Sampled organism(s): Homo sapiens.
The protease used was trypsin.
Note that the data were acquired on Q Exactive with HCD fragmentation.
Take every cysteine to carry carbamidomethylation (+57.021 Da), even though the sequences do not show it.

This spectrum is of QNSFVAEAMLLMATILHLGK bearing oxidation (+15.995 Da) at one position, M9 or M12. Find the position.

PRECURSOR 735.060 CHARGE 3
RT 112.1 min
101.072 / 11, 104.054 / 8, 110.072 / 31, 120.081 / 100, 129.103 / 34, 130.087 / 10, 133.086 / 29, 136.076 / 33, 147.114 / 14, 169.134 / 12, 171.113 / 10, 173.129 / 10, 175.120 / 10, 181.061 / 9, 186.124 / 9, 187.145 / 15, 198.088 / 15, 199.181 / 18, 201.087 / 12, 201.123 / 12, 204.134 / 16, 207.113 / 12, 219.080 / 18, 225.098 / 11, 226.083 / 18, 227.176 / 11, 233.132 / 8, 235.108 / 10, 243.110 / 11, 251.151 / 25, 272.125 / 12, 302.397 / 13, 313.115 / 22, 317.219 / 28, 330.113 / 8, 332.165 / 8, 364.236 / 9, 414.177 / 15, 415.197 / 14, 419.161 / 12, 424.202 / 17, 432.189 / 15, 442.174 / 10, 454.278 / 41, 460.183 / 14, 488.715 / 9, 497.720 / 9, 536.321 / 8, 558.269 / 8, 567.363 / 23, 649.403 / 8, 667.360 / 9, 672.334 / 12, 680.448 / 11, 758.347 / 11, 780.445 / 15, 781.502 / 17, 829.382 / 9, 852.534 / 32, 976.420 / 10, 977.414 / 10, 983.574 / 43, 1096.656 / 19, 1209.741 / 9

What is seen for y9 at 983.574, y10 at 1096.656 and y11 at 1209.741 fits M9 and does not fit M12. The modification sits at M9, so the peptide is QNSFVAEAM[Oxidation]LLMATILHLGK.

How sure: near certain
Fragment annotation: imm F at 120.08; y9 at 983.57; y4 at 454.28; y1-H2O at 129.10; y8 at 852.53; imm H at 110.07; y3 at 317.22; int LH at 251.15; y5 at 567.36; b3-NH3 at 313.12; y10 at 1096.66; int LL-CO at 199.18; int AM[Oxidation] at 219.08; b2-NH3 at 226.08; y7 at 781.50; y2 at 204.13; b4-NH3 at 460.18; y1 at 147.11; int AEAM[Oxidation] at 419.16; int AE at 201.09; int AEA at 272.13; int SF-CO at 207.11; b2-H2O at 225.10; b2 at 243.11; b7-H2O at 758.35; a1 at 101.07; int LL at 227.18; y6 at 680.45; int VA at 171.11; int SF at 235.11; y1-NH3 at 130.09; b9-NH3 at 977.41; b9-H2O at 976.42; y2-H2O at 186.12; b8-H2O at 829.38; int ILH at 364.24; y11 at 1209.74; int AM[Oxidation]L at 332.17; imm M at 104.05; b5-H2O at 558.27